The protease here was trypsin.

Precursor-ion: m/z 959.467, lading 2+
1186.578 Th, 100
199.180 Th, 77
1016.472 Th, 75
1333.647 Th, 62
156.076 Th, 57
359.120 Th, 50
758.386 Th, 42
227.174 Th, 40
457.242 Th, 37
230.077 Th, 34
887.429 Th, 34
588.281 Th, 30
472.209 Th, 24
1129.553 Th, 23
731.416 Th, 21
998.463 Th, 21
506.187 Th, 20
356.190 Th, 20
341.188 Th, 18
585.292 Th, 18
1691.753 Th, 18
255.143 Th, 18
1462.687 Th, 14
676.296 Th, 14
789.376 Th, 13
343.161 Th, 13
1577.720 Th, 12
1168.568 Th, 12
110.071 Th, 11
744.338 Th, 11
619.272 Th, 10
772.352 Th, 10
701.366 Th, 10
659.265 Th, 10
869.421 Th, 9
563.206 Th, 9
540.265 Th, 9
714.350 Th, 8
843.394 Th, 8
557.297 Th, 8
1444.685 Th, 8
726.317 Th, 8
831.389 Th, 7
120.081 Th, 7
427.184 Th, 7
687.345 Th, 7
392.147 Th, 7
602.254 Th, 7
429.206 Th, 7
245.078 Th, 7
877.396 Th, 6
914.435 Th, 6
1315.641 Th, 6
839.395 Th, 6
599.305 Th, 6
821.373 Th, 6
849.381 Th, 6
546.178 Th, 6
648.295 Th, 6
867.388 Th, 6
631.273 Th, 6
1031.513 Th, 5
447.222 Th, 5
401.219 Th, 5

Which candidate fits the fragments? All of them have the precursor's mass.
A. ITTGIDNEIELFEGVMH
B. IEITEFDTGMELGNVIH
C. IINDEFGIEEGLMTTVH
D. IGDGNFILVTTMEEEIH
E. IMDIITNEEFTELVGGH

Answer C: IINDEFGIEEGLMTTVH. Per candidate, the matched b and y ions number 1 for A, 1 for B, 19 for C, 2 for D and 1 for E.

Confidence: secure
Assigned peaks: y1 +H 156.076 | y2 +V 255.143 | y3 +T 356.190 | y4 +T 457.242 | y5 +M 588.281 | y6 +L 701.366 | y7 +G 758.386 | y8 +E 887.429 | y9 +E 1016.472 | y10 +I 1129.553 | y11 +G 1186.578 | y12 +F 1333.647 | y13 +E 1462.687 | y14 +D 1577.720 | y15 +N 1691.753 | b2 +II 227.174 | b5 +NDE 585.292 | b7 +FG 789.376 | b9 +IE 1031.513 | y8-H2O 869.421 | y9-H2O 998.463 | y11-H2O 1168.568 | y12-H2O 1315.641 | b6-H2O 714.350 | b7-NH3 772.352 | b13-NH3 1444.685 | a2 199.180 | internal-ND 230.077 | internal-DE 245.078 | internal-IND 343.161 | internal-NDE 359.120 | internal-DEF 392.147 | internal-EFGI 447.222 | internal-NDEF 506.187 | immonium H 110.071 | immonium F 120.081